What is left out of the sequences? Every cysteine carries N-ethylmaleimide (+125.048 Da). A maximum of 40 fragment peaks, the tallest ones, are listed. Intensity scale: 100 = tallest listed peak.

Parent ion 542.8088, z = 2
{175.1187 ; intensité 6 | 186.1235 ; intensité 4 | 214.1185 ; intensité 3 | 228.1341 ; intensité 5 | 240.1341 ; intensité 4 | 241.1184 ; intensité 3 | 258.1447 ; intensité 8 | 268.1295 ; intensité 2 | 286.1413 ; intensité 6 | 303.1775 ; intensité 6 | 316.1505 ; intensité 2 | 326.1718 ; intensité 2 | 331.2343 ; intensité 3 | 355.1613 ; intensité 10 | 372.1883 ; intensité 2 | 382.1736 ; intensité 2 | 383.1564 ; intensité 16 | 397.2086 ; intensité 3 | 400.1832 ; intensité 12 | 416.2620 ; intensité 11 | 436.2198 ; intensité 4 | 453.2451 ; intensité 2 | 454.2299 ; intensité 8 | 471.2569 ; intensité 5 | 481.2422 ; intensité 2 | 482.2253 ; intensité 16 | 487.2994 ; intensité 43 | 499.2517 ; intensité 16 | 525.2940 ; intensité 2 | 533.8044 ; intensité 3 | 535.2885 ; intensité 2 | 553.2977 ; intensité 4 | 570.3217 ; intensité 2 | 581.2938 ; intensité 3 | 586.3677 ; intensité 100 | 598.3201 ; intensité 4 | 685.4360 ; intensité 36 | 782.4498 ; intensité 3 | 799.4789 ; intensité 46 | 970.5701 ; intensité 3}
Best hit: N(deam)GLNVVALQR
Reliability: tentative
Measured neutral mass: 1083.603 Da
Annotation: 175.1187 y1, 186.1235 int NV-CO, 214.1185 int NV, 228.1341 int LN, 258.1447 a3, 268.1295 b3-H2O, 286.1413 b3, 303.1775 y2, 372.1883 a4, 382.1736 b4-H2O, 383.1564 b4-NH3, 400.1832 b4, 416.2620 y3, 471.2569 a5, 481.2422 b5-H2O, 482.2253 b5-NH3, 487.2994 y4, 499.2517 b5, 533.8044 parent-H2O^2, 570.3217 a6, 581.2938 b6-NH3, 586.3677 y5, 598.3201 b6, 685.4360 y6, 799.4789 y7

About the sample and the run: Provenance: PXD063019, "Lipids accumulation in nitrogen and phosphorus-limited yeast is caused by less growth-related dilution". Organisms in this study: Yarrowia lipolytica and Rhodotorula toruloides. Recorded for this sample: strain: IFO0880; material: cells; method: label-free data-dependent acquisition, Orbitrap Fusion Lumos. Protein digestion was performed with trypsin. Fragmentation technique: HCD.